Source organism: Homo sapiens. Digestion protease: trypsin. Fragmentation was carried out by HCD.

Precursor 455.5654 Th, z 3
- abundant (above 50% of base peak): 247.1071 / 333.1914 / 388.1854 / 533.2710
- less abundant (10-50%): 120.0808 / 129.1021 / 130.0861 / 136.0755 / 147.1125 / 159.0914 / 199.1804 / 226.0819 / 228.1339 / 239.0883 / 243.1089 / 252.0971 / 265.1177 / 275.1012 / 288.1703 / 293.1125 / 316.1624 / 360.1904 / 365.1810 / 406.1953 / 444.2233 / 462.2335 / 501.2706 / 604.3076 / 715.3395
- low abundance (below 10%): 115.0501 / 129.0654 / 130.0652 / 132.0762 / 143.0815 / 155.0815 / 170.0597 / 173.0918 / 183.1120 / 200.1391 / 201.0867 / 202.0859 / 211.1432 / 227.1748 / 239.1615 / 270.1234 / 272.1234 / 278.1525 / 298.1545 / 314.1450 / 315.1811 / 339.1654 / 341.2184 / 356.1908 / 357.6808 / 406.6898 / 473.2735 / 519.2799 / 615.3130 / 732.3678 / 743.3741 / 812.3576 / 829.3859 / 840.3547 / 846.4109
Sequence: EYLLNQAAEWK
Estimated probability: 99%
Modifications: none
Calculated monoisotopic mass: 1363.6772 Da
Error: -2.1 ppm
Matched intensity: 75%
Cleavages seen: 9 of 10
Source protein: Beta-taxilin (TXLNB, Q8N3L3)
Residues: 333-343
Species: Homo sapiens
Order not fixed by the main ion series: E1-Y2
Fragment ions: {"y2": 333.1914, "y4": 533.2710, "b3-H2O": 388.1854, "y5": 604.3076, "Imm-W": 159.0914, "b3": 406.1953, "b2": 293.1125, "y3-H2O": 444.2233, "a2": 265.1177, "y1": 147.1125, "Imm-Y": 136.0755, "y1-H2O": 129.1021, "int(LL-CO)": 199.1804, "y3": 462.2335, "int(LN)": 228.1339, "y2-NH3": 316.1624, "y1-NH3": 130.0861, "y6-NH3": 715.3395, "b2-H2O": 275.1012, "b4-H2O": 501.2706, "int(NQ)": 243.1089, "int(AAE)": 272.1234, "int(LL)": 227.1748, "int(AE)": 201.0867, "y7": 846.4109, "y6-H2O++": 357.6808, "b4": 519.2799, "int(LLN)": 341.2184, "y2-H2O": 315.1811, "int(LNQ)": 356.1908, "int(AA)": 143.0815, "y7-NH3": 829.3859, "y6": 732.3678, "b6-H2O": 743.3741, "b5-H2O": 615.3130, "int(LN-CO)": 200.1391, "int(AE-CO)": 173.0918, "int(NQA)": 314.1450}